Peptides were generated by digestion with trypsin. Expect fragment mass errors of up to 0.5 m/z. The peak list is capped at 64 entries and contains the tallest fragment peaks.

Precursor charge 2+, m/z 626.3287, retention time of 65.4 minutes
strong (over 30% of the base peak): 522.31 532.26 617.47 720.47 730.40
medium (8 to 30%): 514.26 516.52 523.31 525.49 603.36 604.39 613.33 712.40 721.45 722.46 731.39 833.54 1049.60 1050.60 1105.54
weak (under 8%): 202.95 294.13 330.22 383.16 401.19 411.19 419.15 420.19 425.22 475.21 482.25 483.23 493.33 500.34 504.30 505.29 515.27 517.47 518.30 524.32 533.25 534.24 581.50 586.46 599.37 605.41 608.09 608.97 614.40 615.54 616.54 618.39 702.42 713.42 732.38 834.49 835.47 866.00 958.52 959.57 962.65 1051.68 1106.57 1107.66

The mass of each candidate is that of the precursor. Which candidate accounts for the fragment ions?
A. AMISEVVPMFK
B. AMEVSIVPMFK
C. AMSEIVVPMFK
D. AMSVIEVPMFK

Option C.

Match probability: 99%
Assignments:
* 294.13 = y2
* 425.22 = y3
* 522.31 = y4
* 720.47 = y6
* 833.54 = y7
* 962.65 = y8
* 1049.60 = y9
* 525.49 = y9++
* 419.15 = b4
* 532.26 = b5
* 730.40 = b7
* 958.52 = b9
* 1105.54 = b10
* 516.52 = y9-H2O++
* 401.19 = b4-H2O
* 514.26 = b5-H2O
* 613.33 = b6-H2O
* 712.40 = b7-H2O
* 603.36 = a6 or y5-H2O
* 617.47 = prec-H2O++
* 420.19 = b4 isotope
* 515.27 = b5-H2O isotope
* 523.31 = y4 isotope
* 533.25 = b5 isotope
* 614.40 = b6-H2O isotope
* 713.42 = b7-H2O isotope
* 721.45 = y6 isotope
* 731.39 = b7 isotope
* 834.49 = y7 isotope
* 959.57 = b9 isotope
* 1050.60 = y9 isotope
* 1106.57 = b10 isotope